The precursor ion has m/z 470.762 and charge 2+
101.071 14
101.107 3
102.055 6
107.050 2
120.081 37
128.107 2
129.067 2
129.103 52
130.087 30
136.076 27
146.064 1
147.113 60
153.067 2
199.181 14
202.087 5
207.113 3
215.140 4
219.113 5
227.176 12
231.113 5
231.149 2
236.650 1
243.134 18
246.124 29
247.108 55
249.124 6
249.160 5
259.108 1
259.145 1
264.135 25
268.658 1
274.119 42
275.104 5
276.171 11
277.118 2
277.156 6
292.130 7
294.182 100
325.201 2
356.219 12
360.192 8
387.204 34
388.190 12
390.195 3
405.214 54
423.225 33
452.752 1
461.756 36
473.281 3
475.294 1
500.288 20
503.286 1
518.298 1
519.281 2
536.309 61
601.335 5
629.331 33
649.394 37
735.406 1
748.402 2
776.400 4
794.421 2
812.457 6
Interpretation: QYILEFK
Confidence in the match: 75%
Competing matches: none found
Neutral mass: 939.509 Da
Ions assigned:
101.07 a1
101.11 immonium K
102.06 immonium E
120.08 immonium F
129.10 y1-H2O
130.09 y1-NH3
136.08 immonium Y
147.11 y1
199.18 int IL-CO
215.14 int LE-CO
227.18 int IL
243.13 int LE
249.12 int EF-CO
259.11 int EF-H2O
264.14 a2
268.66 y4^2
274.12 b2-H2O
275.10 b2-NH3
276.17 y2-H2O
277.12 int EF
277.16 y2-NH3
292.13 b2
294.18 y2
325.20 y5^2
356.22 int ILE
387.20 b3-H2O
388.19 b3-NH3
405.21 b3
423.23 y3
461.76 prec-H2O^2
500.29 b4-H2O
503.29 int ILEF
518.30 b4
519.28 y4-NH3
536.31 y4
629.33 b5-H2O
649.39 y5
776.40 b6-H2O
812.46 y6

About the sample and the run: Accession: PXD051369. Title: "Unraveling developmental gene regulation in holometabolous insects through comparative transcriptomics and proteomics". The sample derives from Bombyx mori. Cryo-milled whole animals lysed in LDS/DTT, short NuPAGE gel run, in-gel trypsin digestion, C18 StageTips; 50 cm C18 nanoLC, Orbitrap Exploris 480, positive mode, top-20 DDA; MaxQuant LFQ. Sample details: material: whole animal; time: pupa, day 3 post-pupation; stage: pupa. Proteolysis was carried out with trypsin. Instrument: Orbitrap Exploris 480, HCD.